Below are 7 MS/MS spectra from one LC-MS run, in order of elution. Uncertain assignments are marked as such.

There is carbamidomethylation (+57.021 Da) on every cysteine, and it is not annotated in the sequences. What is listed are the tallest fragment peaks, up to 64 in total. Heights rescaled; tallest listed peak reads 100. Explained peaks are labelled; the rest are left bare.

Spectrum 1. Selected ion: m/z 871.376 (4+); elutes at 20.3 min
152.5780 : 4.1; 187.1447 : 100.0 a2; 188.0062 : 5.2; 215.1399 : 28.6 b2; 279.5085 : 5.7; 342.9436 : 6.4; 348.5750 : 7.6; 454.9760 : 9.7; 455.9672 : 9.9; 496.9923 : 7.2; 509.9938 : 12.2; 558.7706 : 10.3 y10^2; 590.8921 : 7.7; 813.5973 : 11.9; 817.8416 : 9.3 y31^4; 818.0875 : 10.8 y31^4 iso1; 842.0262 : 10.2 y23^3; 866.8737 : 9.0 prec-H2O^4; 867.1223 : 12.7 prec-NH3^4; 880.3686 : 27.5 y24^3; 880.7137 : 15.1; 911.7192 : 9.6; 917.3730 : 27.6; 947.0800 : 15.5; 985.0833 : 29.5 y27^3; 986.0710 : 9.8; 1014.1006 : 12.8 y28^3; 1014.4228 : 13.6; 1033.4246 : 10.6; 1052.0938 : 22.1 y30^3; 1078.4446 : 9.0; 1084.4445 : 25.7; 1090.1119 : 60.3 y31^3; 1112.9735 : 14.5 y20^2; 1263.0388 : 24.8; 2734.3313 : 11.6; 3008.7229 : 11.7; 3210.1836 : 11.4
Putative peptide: TLNGGSDAQDGNQPQHN[Deamidated]GESNEDSKDNHEASTK
Estimated probability: 0.65
Could also be: TLNGGSDAQDGNQPQHNGESN[Deamidated]EDSKDNHEASTK (prob. 0.10); TLNGGSDAQDGNQPQ[Deamidated]HNGESNEDSKDNHEASTK (prob. 0.10)
Taxon: Homo sapiens

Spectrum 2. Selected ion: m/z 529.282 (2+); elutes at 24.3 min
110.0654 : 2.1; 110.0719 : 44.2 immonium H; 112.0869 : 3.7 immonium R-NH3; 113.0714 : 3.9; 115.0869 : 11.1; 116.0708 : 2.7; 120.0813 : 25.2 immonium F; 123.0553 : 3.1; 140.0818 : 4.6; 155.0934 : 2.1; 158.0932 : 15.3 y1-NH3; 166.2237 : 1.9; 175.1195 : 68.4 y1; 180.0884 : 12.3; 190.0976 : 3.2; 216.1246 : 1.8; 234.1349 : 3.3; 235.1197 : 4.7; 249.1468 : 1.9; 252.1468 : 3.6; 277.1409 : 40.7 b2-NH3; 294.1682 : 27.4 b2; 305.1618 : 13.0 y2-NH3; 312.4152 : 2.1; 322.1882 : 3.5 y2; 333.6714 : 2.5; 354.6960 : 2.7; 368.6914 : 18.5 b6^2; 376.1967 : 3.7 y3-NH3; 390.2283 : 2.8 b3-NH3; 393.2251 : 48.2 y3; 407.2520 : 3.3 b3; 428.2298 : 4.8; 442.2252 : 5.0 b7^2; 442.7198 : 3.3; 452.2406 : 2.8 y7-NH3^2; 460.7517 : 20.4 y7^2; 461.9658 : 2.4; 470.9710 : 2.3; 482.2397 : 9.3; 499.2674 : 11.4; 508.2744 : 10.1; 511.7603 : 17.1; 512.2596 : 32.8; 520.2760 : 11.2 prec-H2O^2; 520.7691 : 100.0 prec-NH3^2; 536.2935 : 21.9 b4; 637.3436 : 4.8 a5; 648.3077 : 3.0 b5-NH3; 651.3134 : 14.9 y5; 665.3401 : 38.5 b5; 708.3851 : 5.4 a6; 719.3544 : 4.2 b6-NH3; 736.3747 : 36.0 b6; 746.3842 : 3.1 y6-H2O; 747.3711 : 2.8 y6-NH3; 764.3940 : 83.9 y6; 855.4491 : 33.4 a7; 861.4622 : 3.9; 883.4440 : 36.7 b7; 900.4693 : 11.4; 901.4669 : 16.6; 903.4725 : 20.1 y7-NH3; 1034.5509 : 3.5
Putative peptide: HRLEEAFR
Estimated probability: 0.99
Could also be: n/a
Elemental formula: C46H72N16O13 | Bonds covered: 7 of 7 | Taxon: Homo sapiens

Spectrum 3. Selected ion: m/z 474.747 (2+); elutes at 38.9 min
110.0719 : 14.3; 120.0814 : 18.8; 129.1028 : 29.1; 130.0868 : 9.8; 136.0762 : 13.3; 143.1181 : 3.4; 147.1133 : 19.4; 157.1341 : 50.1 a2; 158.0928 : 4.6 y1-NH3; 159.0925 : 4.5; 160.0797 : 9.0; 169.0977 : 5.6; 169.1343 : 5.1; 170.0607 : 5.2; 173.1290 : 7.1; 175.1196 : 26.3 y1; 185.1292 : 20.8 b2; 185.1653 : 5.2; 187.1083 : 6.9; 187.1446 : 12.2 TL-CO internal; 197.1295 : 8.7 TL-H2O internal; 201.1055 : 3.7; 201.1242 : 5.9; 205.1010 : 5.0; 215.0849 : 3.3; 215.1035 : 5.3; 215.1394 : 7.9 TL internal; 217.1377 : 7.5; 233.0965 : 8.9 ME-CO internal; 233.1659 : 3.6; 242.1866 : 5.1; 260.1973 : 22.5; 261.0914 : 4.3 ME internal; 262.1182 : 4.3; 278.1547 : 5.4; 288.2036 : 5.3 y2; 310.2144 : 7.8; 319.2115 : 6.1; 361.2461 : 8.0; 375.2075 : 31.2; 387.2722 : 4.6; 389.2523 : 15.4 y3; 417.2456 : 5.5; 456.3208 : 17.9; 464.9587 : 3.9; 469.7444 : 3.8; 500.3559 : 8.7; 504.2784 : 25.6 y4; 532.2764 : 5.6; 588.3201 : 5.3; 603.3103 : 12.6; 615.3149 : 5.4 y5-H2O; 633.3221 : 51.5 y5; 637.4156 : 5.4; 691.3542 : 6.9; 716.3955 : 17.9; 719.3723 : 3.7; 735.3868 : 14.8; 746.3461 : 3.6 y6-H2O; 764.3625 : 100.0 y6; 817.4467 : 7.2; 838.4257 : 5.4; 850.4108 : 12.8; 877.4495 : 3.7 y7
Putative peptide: ALMEDTLR
Estimated probability: 0.99
Could also be: n/a
Elemental formula: C39H69N11O14S | Bonds covered: 7 of 7 | Taxon: Homo sapiens

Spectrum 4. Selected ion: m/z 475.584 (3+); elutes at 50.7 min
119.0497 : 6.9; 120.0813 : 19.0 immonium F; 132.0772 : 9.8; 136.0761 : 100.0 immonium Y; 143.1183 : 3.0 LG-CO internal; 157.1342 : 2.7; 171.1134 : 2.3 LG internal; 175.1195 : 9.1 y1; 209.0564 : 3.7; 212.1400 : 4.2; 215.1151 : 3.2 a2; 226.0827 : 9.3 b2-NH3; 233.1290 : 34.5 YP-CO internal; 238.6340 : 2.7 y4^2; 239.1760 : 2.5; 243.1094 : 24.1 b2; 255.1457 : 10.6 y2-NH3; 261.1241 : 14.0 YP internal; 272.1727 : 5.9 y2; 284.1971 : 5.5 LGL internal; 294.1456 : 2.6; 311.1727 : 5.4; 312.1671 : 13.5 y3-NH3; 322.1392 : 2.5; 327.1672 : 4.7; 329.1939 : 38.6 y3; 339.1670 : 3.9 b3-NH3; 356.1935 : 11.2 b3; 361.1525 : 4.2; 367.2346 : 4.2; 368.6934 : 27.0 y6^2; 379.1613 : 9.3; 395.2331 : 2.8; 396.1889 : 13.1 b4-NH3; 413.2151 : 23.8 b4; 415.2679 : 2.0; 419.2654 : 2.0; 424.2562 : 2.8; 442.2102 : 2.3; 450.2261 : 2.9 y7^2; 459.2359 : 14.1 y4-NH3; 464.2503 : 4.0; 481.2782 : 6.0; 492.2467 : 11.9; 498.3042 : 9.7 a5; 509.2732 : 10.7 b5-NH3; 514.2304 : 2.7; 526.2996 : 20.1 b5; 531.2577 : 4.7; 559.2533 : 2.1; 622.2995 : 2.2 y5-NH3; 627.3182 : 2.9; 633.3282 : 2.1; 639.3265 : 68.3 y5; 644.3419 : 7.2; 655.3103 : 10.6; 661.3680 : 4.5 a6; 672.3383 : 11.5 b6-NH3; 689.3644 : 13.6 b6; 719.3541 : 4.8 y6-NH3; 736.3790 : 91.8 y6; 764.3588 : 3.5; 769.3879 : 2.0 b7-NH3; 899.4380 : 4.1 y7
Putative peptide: NQLGLYPYFGPR
Estimated probability: 0.99
Could also be: n/a
Elemental formula: C68H97N17O17 | Bonds covered: 10 of 11 | Taxon: Homo sapiens

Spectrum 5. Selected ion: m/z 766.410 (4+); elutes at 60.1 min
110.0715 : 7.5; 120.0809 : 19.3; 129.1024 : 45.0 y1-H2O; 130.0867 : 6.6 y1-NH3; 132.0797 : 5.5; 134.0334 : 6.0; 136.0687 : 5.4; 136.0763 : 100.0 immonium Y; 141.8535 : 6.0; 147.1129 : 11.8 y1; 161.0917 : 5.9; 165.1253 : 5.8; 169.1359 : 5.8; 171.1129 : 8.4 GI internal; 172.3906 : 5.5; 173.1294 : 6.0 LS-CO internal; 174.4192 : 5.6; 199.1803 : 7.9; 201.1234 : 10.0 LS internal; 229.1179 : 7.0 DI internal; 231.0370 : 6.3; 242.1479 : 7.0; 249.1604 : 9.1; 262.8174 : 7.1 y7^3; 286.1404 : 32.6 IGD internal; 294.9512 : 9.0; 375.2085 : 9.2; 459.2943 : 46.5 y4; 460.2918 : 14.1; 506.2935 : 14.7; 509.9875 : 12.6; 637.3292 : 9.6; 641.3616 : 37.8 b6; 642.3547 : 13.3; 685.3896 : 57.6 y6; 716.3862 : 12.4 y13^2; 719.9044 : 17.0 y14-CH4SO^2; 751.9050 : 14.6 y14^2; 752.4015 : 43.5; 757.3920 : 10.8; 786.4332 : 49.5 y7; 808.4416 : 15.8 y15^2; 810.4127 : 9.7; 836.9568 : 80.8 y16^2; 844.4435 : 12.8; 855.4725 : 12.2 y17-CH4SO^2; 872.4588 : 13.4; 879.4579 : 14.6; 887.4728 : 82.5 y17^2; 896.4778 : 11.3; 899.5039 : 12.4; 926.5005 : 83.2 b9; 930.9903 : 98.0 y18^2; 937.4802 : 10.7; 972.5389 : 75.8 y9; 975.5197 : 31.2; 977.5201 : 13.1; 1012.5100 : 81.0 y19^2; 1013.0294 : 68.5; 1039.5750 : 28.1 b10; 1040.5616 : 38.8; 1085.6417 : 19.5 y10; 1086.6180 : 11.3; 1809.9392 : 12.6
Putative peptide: IKDNGIIGDIYSTGLAM[Oxidation]QALSVTPEPSKK
Estimated probability: 0.99
Could also be: n/a
Elemental formula: C134H224N34O45S | Bonds covered: 15 of 28 | Taxon: Homo sapiens

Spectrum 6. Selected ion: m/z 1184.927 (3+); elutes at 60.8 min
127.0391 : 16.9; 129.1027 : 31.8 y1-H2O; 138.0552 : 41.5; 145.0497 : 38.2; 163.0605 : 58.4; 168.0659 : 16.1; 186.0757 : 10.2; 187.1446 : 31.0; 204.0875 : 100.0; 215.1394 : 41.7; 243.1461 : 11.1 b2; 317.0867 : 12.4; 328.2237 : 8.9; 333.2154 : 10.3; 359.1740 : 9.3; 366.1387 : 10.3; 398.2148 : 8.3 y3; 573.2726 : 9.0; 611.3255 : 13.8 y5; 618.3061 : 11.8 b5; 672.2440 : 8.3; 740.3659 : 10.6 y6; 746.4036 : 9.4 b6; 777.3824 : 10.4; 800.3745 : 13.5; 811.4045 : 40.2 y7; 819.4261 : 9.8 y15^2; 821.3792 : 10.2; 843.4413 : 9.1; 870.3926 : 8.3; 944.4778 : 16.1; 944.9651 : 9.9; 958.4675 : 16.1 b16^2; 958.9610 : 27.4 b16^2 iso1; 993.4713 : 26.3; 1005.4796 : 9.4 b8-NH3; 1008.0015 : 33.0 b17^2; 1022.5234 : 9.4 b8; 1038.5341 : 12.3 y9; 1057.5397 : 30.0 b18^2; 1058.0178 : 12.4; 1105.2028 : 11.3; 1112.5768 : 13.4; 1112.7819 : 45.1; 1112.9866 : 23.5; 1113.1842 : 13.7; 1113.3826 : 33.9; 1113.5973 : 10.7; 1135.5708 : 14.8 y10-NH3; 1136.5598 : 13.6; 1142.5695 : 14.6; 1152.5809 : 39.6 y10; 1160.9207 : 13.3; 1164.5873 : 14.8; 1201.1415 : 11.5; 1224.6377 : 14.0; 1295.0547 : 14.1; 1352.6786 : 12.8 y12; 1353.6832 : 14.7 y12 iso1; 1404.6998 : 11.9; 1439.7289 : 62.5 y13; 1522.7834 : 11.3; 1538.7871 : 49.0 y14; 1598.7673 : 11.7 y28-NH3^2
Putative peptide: KNPMFKFETTM[Oxidation]TSWGLVVSSINNIAENVNHK
Estimated probability: 0.90
Could also be: n/a
Elemental formula: C157H246N42O48S2 | Bonds covered: 14 of 30 | Taxon: Homo sapiens

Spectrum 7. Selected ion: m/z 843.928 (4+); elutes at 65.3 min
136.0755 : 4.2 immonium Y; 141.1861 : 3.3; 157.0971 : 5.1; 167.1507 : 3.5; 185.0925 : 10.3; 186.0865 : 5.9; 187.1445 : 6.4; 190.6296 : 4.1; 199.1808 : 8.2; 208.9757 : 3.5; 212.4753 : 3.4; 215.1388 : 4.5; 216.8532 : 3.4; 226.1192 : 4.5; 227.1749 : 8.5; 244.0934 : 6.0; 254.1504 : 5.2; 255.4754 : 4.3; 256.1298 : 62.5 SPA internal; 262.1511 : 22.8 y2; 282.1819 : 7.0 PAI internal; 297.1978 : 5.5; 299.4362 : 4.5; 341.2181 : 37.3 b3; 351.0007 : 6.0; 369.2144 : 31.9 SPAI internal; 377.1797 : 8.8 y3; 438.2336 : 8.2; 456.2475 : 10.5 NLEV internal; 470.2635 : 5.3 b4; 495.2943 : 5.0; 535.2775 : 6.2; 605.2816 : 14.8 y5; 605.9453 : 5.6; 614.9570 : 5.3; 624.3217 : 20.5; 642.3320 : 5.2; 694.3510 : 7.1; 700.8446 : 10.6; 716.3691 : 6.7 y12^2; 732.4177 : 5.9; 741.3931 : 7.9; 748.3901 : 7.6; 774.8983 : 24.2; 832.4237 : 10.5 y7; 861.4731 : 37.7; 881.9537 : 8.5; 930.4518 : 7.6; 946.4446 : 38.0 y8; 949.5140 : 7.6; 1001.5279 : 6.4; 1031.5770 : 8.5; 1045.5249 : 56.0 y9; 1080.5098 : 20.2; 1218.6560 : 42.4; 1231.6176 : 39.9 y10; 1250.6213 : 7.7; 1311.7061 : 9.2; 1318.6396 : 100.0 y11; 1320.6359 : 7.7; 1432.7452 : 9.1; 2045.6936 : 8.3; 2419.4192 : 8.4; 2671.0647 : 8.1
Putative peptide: LNIQ[Deamidated]PSEADYAVDIRSPAISWVNNLEVDSR
Estimated probability: 0.80
Could also be: n/a

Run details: The biological source of the sample is Homo sapiens. Peptides were produced with trypsin as the protease. The data were collected using HCD fragmentation.